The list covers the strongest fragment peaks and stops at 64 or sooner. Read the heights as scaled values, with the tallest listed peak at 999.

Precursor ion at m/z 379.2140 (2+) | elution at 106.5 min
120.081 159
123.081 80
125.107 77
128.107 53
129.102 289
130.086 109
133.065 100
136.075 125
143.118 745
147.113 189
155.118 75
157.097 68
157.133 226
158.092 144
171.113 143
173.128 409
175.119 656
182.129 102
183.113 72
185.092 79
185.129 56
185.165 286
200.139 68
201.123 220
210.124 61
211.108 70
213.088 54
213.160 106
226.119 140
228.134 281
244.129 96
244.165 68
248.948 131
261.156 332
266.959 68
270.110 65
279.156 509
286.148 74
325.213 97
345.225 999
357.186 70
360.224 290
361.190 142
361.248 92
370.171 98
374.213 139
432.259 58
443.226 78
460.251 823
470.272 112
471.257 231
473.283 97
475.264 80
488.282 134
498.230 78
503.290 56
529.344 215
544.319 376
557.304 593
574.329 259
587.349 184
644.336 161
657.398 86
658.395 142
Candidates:
* LSPDGLR (confident)
PTMs: none; Formula: C32H56N10O11; Calculated mass: 756.4130 Da; Error: +0.6 ppm; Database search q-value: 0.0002; Protein match: L,D-transpeptidase 2 (ldtB, I6Y9J2); Position in protein: 105-111; Species: Mycobacterium tuberculosis; Precursor neutral mass: 756.413 Da; Residues the ladder does not order: G5-L6
Fragment assignments:
ion	m/z
y1+	175.119
y3+	345.225
y4+	460.251
y5+	557.304
y5++	279.156
y6+	644.336
b2+	201.123
y1-NH3+	158.092
y4-NH3+	443.226
b2-H2O+	183.113
a2+	173.128
int(PDG)	270.110

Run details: Source species: Mycobacterium tuberculosis H37Rv. enzyme=trypsin. The instrument in this experiment was Orbitrap Eclipse.